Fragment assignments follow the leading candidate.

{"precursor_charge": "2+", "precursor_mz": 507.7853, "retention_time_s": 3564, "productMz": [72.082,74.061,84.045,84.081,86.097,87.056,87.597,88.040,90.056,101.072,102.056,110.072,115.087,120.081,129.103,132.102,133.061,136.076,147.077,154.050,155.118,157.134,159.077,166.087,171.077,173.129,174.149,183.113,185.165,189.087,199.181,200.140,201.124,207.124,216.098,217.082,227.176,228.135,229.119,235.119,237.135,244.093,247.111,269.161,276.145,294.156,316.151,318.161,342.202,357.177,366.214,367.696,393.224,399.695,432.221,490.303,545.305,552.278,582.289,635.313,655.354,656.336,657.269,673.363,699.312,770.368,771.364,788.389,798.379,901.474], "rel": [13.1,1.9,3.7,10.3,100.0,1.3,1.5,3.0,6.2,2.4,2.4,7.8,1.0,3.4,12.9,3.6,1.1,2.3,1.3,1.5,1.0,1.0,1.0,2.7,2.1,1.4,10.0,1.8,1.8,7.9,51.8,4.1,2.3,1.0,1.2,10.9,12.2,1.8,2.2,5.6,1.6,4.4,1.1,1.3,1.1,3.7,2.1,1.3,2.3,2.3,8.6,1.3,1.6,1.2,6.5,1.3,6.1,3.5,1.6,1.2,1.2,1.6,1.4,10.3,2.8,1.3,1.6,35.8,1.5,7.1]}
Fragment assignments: [(90.06, "y1 +A"), (147.08, "y2 +G"), (432.22, "y4 +RE"), (545.31, "y5 +I"), (673.36, "y6 +Q"), (788.39, "y7 +D"), (901.47, "y8 +L"), (227.18, "b2 +LL"), (342.20, "b3 +D"), (655.35, "y6-18"), (656.34, "y6-17"), (771.36, "y7-17"), (199.18, "a2"), (201.12, "internal LD-28"), (216.10, "internal DQ-28"), (229.12, "internal LD"), (244.09, "internal DQ"), (357.18, "internal LDQ"), (84.05, "immonium E-18"), (86.10, "immonium L/I"), (88.04, "immonium D"), (101.07, "immonium Q"), (102.06, "immonium E")]
Top candidate: LLDQIREGA (high)
Chemical formula: C43H75N13O15 | Theoretical neutral mass: 1013.5506 Da | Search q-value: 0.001 | Source protein: Actin nucleation-promoting factor WASL (WASL, O00401) | Protein positions: 409-417
Apparently also in the isolation window: SEVM(+15.99)GEPHL (2+), giving y1 132.10, b2 217.08, y2 269.16, b3 316.15, y3 366.21, y5 552.28, y6 699.31, y7 798.38

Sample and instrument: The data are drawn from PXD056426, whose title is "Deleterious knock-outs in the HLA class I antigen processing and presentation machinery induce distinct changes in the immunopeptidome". Organism: Homo sapiens. Conditions of this sample: strain: HAP1; material: cultured cells; extract: HLA class I immunopeptides (W6/32 immunoprecipitation). Digestion protocol: none (no protease). Run on Q Exactive HF, fragmented with HCD.